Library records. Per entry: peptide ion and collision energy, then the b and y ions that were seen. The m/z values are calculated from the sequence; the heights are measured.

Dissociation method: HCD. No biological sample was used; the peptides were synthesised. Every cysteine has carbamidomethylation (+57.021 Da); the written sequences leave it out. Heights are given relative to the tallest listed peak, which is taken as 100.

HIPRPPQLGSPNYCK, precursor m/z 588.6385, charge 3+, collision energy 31
* 147.1128 4 "y1+"
* 251.1503 31 "b2+"
* 307.1435 9 "y2+"
* 341.1549 1 "y5++"
* 470.2068 3 "y3+"
* 542.3065 4 "b10++"
* 584.2497 1 "y4+"
* 630.8057 2 "y11++"
* 647.8544 6 "b12++"
* 681.3025 4 "y5+"
* 708.8563 2 "y12++"
* 729.3860 2 "b13++"
* 757.3826 100 "y13++"
* 768.3345 1 "y6+"
* 809.4014 1 "b14++"
* 813.9247 10 "y14++"
* 825.3560 2 "y7+"
* 938.4400 1 "y8+"
* 1083.6058 1 "b10+"
* 1260.6041 6 "y11+"
* 1294.7015 1 "b12+"

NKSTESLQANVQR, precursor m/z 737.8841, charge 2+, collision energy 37
* 175.1190 21 "y1+"
* 243.1452 28 "b2+"
* 303.1775 8 "y2+"
* 330.1772 18 "b3+"
* 402.2459 6 "y3+"
* 431.2249 2 "b4+"
* 516.2889 11 "y4+"
* 560.2675 4 "b5+"
* 587.3260 22 "y5+"
* 680.8626 5 "y12++"
* 715.3846 28 "y6+"
* 828.4686 22 "y7+"
* 915.5007 58 "y8+"
* 1044.5432 33 "y9+"
* 1145.5909 63 "y10+"
* 1232.6229 100 "y11+"

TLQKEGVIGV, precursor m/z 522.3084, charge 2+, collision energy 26
* 118.0863 15 "y1+"
* 175.1077 83 "y2+"
* 215.1390 50 "b2+"
* 288.1918 26 "y3+"
* 329.1819 1 "b6++"
* 343.1976 9 "b3+"
* 378.7162 4 "b7++"
* 387.2602 1 "y4+"
* 415.2425 14 "y8++"
* 435.2582 3 "b8++"
* 444.2816 1 "y5+"
* 463.7689 6 "b9++"
* 471.2926 2 "b4+"
* 471.7846 10 "y9++"
* 573.3243 4 "y6+"
* 600.3351 5 "b5+"
* 657.3566 6 "b6+"
* 701.4192 34 "y7+"
* 756.4250 67 "b7+"
* 829.4778 100 "y8+"
* 869.5091 49 "b8+"
* 926.5306 15 "b9+"
* 942.5618 2 "y9+"

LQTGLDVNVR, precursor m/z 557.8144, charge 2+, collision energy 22
* 175.1190 3 "y1+"
* 242.1499 96 "b2+"
* 274.1874 1 "y2+"
* 343.1976 16 "b3+"
* 358.2085 1 "y6++"
* 386.7192 1 "y7++"
* 388.2303 5 "y3+"
* 400.2191 2 "b4+"
* 437.2431 4 "y8++"
* 487.2987 7 "y4+"
* 501.2724 13 "y9++"
* 513.3031 4 "b5+"
* 602.3256 16 "y5+"
* 628.3301 2 "b6+"
* 715.4097 5 "y6+"
* 727.3985 1 "b7+"
* 772.4312 24 "y7+"
* 841.4414 1 "b8+"
* 873.4789 100 "y8+"
* 940.5098 1 "b9+"
* 1001.5374 1 "y9+"

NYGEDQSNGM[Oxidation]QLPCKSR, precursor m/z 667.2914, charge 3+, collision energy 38
* 175.1190 7 "y1+"
* 262.1510 12 "y2+"
* 278.1135 12 "b2+"
* 324.1683 7 "y5++"
* 335.1350 4 "b3+"
* 390.2459 5 "y3+"
* 444.7396 1 "y7++"
* 464.1776 1 "b4+"
* 546.7681 1 "y9++"
* 550.2766 6 "y4+"
* 603.7896 3 "y10++"
* 647.3293 100 "y5+"
* 711.3348 2 "y12++"
* 760.4134 17 "y6+"
* 768.8483 2 "y13++"
* 861.8803 2 "y15++"
* 888.4720 12 "y7+"
* 1035.5074 2 "y8+"
* 1092.5288 3 "y9+"
* 1206.5718 2 "y10+"
* 1293.6038 2 "y11+"

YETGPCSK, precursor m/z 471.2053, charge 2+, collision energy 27
* 147.1128 2 "y1+"
* 234.1448 1 "y2+"
* 293.1132 40 "b2+"
* 325.1523 4 "y6++"
* 394.1609 3 "b3+"
* 491.2282 13 "y4+"
* 548.2497 22 "y5+"
* 649.2974 100 "y6+"
* 778.3400 15 "y7+"

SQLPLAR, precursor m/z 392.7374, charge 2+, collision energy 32
* 175.1190 14 "y1+"
* 216.0979 69 "b2+"
* 228.6501 8 "y4++"
* 246.1561 3 "y2+"
* 285.1921 1 "y5++"
* 329.1819 3 "b3+"
* 359.2401 5 "y3+"
* 456.2929 100 "y4+"
* 569.3770 48 "y5+"
* 697.4355 1 "y6+"

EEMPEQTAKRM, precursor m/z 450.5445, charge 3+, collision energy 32
* 259.0925 9 "b2+"
* 367.7025 7 "y6++"
* 432.2238 15 "y7++"
* 434.2544 7 "y3+"
* 480.7502 100 "y8++"
* 505.2915 12 "y4+"
* 546.2704 13 "y9++"
* 606.3392 22 "y5+"
* 734.3978 33 "y6+"
* 863.4404 24 "y7+"
* 960.4931 7 "y8+"

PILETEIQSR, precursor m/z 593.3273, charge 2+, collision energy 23
* 175.1190 7 "y1+"
* 211.1441 100 "b2+"
* 262.1510 9 "y2+"
* 324.2282 32 "b3+"
* 390.2096 9 "y3+"
* 453.2708 27 "b4+"
* 488.2589 8 "y8++"
* 503.2936 16 "y4+"
* 544.8010 5 "y9++"
* 554.3184 7 "b5+"
* 632.3362 16 "y5+"
* 683.3610 11 "b6+"
* 733.3839 46 "y6+"
* 796.4451 6 "b7+"
* 862.4265 40 "y7+"
* 975.5106 96 "y8+"
* 1088.5946 9 "y9+"

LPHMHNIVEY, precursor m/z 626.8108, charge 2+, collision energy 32
* 182.0812 40 "y1+"
* 211.1441 6 "b2+"
* 308.6548 2 "b5++"
* 311.1237 5 "y2+"
* 348.2030 5 "b3+"
* 365.6763 100 "b6++"
* 410.1922 3 "y3+"
* 422.2184 52 "b7++"
* 471.7525 12 "b8++"
* 479.2435 5 "b4+"
* 536.2739 5 "b9++"
* 570.2687 1 "y9++"
* 616.3024 12 "b5+"
* 730.3453 53 "b6+"
* 774.3781 1 "y6+"
* 843.4294 32 "b7+"
* 942.4978 16 "b8+"
* 1042.4774 3 "y8+"
* 1071.5404 6 "b9+"